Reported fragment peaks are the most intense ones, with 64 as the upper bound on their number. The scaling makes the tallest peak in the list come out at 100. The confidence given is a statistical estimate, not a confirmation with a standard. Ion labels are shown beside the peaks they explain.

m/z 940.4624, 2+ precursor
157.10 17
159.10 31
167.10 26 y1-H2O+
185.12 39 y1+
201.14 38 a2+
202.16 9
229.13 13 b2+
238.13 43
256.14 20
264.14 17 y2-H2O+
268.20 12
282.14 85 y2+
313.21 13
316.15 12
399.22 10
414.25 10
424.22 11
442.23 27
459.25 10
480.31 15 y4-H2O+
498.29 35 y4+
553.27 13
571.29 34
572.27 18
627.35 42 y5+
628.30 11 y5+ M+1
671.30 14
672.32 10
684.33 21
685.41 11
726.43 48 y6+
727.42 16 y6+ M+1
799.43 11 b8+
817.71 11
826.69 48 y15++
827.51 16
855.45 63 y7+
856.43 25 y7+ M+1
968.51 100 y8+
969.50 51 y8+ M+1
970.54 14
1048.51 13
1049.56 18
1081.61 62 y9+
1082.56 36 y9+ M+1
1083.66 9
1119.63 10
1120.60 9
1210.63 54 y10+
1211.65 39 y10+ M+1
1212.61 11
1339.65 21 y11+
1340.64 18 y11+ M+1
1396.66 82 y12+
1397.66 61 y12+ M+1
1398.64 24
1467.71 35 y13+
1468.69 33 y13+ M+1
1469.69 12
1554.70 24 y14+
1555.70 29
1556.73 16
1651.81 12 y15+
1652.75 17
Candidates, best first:
1. DLPSAGEEILEVESEPR(+10.01) - 0.99
PTMs: a heavy SILAC label on R17 | Elemental formula: C73[13C]6H128N16[15N]4O32 | Theoretical neutral mass: 1878.9086 Da | Explained intensity: 68% | Bonds covered: 14 of 16 | From protein: Translation initiation factor IF-2, mitochondrial (MTIF2, P46199) | Protein positions: 423-439 | Residues whose order the peaks leave open: D1-L2, S14-E15

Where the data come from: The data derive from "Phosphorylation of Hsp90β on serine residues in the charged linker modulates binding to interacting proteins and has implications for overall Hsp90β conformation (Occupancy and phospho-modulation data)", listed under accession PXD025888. Sampled organism(s): Homo sapiens. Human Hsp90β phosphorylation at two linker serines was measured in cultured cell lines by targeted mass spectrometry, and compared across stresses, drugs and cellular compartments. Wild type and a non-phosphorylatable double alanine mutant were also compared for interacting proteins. Acquisition instrument: Orbitrap Fusion. Low-resolution MS/MS; allow 0.5 m/z on fragment masses.